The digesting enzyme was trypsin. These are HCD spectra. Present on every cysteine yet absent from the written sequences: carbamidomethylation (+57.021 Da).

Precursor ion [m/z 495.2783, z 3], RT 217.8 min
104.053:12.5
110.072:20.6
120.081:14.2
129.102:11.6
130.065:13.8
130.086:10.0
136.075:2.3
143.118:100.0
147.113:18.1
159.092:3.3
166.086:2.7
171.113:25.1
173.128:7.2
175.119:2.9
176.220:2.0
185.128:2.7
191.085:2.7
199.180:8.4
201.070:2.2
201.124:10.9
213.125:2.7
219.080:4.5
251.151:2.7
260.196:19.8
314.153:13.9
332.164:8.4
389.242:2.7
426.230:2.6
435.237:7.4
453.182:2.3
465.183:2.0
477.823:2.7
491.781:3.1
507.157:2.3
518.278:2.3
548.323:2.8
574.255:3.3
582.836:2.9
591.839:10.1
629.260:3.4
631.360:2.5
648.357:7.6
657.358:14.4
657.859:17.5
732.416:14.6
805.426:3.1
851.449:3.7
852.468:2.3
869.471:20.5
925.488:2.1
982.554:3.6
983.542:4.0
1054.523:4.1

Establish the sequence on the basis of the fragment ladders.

The 3+ precursor ion, m/z 495.2783, has neutral mass 1482.813 Da.

y ions in order from the C-terminus, measured from water plus a proton (19.018):
y1 147.113: +128.095 = K
y2 260.196: +113.083 = L/I
y3 389.242: +129.046 = E
y4 518.278: +129.036 = E
y5 631.360: +113.082 = L/I
y6 732.416: +101.056 = T
y7 869.471: +137.055 = H
y8 982.554: +113.083 = L/I
Mass difference, last y ion to MH+: 501.27 = a gap (residues unknown)

Putting the steps together: <501.27>LHTLEELK. This is not a full sequence. L stands for leucine or isoleucine, which have the same mass.

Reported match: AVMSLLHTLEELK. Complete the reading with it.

501.27: AVMSL, 501.262 by calculation
Calculated mass 1482.812 Da; observed 1482.813 Da.

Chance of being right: 0.99
Fragment annotation:
ion	m/z
immonium M	104.05
immonium H	110.07
y1-H2O	129.10
y1-NH3	130.09
a2	143.12
y1	147.11
b2	171.11
int(SL-CO)	173.13
int(MS-CO)	191.09
int(MS-H2O)	201.07
int(SL)	201.12
int(MS)	219.08
int(LH)	251.15
y2	260.20
int(MSL-H2O)	314.15
int(MSL)	332.16
y3	389.24
y7-H2O 2+	426.23
y7 2+	435.24
y8 2+	491.78
y4	518.28
y9 2+	548.32
y10-H2O 2+	582.84
y10 2+	591.84
y5	631.36
y11-H2O 2+	648.36
y11 2+	657.36
y11 2+ iso1	657.86
y6	732.42
y7-H2O	851.45
y7	869.47
y8	982.55